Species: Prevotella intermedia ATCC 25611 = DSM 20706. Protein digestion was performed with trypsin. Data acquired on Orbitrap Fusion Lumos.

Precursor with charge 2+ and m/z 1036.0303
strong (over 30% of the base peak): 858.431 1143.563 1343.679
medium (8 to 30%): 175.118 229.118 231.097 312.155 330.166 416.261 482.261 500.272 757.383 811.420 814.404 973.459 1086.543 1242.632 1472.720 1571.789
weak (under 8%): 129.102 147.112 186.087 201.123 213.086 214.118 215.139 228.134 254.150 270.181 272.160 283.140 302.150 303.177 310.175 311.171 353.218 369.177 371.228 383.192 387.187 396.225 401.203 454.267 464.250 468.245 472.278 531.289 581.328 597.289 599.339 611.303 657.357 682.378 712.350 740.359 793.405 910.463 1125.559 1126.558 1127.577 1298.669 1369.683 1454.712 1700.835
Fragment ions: y1 +R = 175.12, y2 +Q = 303.18, y3 +L = 416.26, y4 +D = 531.29, y6 +PE = 757.38, y7 +T = 858.43, y8 +D = 973.46, y9 +I = 1086.54, y10 +G = 1143.56, y11 +V = 1242.63, y12 +T = 1343.68, y13 +E = 1472.72, y14 +V = 1571.79, y15 +E = 1700.84, b3 +VGL = 270.18, b4 +T = 371.23, b5 +E = 500.27, b6 +V = 599.34, y6-NH3 = 740.36, y10-H2O = 1125.56, y13-H2O = 1454.71, b4-H2O = 353.22, b5-H2O = 482.26, b6-H2O = 581.33, b8-H2O = 811.42, a2 = 129.10, a5 = 472.28, int(TV) = 201.12, int(TE-H2O) = 213.09, int(LT) = 215.14, int(EV) = 229.12, int(TE) = 231.10, int(GLT-H2O) = 254.15, int(GLT) = 272.16, int(TEV-H2O) = 312.16, int(TEV) = 330.17, int(ETVG) = 387.19, int(GLTE) = 401.20, y10-H2O 13C = 1126.56
Peptide matches:
  VGLTEVETVGIDTPEDLQR	0.99
Formula: C88H147N23O34
Error: -1.0 ppm
Matched intensity: 83%
Bonds covered: 15 of 18
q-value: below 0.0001
Source protein: 3-deoxy-manno-octulosonate cytidylyltransferase (kdsB, A0AAD1BKP8)
Residues: 222-240
Species: Prevotella intermedia
Order taken from the database: V1-L3, P14-E15